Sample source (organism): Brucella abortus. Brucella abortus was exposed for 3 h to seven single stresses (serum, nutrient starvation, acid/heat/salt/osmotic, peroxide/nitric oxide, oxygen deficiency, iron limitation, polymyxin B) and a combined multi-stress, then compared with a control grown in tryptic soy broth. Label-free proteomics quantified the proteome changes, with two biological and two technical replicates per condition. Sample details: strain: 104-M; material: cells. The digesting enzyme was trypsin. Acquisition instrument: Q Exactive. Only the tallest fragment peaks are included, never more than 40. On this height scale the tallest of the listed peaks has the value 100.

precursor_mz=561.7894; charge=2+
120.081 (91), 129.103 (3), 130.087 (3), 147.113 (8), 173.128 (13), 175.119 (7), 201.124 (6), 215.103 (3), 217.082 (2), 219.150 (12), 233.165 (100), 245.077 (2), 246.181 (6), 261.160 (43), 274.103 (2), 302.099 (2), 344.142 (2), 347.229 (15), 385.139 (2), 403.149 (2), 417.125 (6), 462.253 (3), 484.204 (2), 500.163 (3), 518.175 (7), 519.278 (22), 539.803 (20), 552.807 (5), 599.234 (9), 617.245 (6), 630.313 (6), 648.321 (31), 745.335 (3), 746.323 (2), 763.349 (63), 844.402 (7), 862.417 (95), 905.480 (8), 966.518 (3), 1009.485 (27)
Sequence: LFVDEGDTVK (0.99)
Calculated mass: 1121.5605 Da; Error: +3.4 ppm; Cleavages seen: 9 of 9; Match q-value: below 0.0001; Source protein: DNA-directed RNA polymerase subunit beta' (rpoC, Q57CP9); Measured neutral mass: 1121.564 Da
Identified fragments:
- 120.081: imm F
- 129.103: y1-H2O
- 130.087: y1-NH3
- 147.113: y1
- 173.128: internal TV-CO
- 201.124: internal TV
- 215.103: internal VD
- 217.082: internal DT
- 233.165: a2
- 245.077: internal DE
- 246.181: y2
- 261.160: b2
- 274.103: internal GDT
- 302.099: internal DEG
- 347.229: y3
- 403.149: internal EGDT
- 417.125: internal DEGD
- 462.253: y4
- 519.278: y5
- 630.313: y6-H2O
- 648.321: y6
- 745.335: y7-H2O
- 746.323: y7-NH3
- 763.349: y7
- 844.402: y8-H2O
- 862.417: y8
- 1009.485: y9